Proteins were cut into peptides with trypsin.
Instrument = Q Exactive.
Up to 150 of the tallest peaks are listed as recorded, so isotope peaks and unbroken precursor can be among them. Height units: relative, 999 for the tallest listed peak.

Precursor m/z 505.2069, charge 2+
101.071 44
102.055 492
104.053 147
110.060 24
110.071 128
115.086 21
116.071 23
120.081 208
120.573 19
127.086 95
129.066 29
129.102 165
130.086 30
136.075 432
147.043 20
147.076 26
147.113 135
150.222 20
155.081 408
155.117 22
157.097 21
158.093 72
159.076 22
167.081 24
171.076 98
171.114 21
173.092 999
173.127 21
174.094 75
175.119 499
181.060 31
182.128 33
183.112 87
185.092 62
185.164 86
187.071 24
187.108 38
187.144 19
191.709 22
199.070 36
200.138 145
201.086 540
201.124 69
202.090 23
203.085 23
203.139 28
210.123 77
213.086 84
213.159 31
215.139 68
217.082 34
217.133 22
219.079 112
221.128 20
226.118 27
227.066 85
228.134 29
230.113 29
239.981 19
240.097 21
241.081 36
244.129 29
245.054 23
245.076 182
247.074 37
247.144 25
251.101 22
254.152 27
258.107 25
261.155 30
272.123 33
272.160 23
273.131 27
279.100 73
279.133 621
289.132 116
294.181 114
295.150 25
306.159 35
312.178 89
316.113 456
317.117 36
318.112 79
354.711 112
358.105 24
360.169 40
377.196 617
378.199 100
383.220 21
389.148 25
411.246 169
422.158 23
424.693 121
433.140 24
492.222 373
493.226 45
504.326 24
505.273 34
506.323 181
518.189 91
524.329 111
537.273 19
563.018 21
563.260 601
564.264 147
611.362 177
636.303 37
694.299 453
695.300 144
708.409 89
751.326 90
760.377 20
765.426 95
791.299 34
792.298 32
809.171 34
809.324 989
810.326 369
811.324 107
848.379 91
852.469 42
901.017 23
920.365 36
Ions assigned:
  175.119 y1 +R
  306.159 y2 +M
  377.196 y3 +A
  492.222 y4 +D
  563.260 y5 +A
  694.299 y6 +M
  809.324 y7 +D
  201.086 b2 +AE
  316.113 b3 +D
  518.189 b5 +MA
  158.093 y1-NH3
  289.132 y2-NH3
  360.169 y3-NH3
  273.131 y5-H2O++
  920.365 y8-H2O
  173.092 a2
  159.076 int(AD-CO)
  187.071 int(AD)
  203.085 int(MA)
  217.082 int(ED-CO)
  219.079 int(DM-CO)
  227.066 int(ED-H2O)
  245.076 int(ED)
  247.074 int(DM)
  258.107 int(ADA)
  318.112 int(DMA)
  389.148 int(MADA)
  433.140 int(DMAD)
  102.055 imm E
  104.053 imm M
  174.094 a2 M+1
  202.090 b2 M+1
  317.117 b3 M+1
  378.199 y3 M+1
  493.226 y4 M+1
  564.264 y5 M+1
  695.300 y6 M+1
  810.326 y7 M+1
  811.324 y7 M+2
Ranking: {"AEDMADAMR": "99%"}
Mods: none | Chemical formula: C38H64N12O16S2 | Theoretical neutral mass: 1008.4005 Da | Precursor error: -1.2 ppm | Explained intensity: 58% | Bond coverage: 7 of 8